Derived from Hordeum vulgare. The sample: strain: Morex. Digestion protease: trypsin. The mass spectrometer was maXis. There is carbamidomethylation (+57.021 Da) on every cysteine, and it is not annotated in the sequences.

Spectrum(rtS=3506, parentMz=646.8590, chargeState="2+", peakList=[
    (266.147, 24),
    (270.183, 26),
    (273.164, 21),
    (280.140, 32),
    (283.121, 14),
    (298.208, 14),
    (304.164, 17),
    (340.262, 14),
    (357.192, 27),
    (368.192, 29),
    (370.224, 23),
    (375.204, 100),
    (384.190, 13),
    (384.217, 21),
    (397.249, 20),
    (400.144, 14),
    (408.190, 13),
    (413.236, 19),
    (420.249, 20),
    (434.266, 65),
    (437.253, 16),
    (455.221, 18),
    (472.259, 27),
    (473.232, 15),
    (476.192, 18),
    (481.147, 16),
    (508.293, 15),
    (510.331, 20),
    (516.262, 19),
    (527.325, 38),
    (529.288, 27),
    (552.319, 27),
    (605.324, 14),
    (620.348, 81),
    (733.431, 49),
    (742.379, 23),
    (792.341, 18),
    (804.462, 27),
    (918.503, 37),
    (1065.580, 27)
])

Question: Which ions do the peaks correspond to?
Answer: {"434.266": "y4", "620.348": "y5", "733.431": "y6", "804.462": "y7", "918.503": "y8", "1065.580": "y9", "375.204": "b3", "357.192": "b3-H2O", "472.259": "internal ALWT"}

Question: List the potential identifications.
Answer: NLFNALWTVSK (near certain)

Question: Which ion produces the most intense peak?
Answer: At m/z 375.204: b3, corresponding to the first 3 residues (NLF), charge 1+.

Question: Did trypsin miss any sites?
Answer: Count: 0.

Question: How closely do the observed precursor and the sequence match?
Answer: m/z calculated: 646.8535. Resulting error: +8.5 ppm.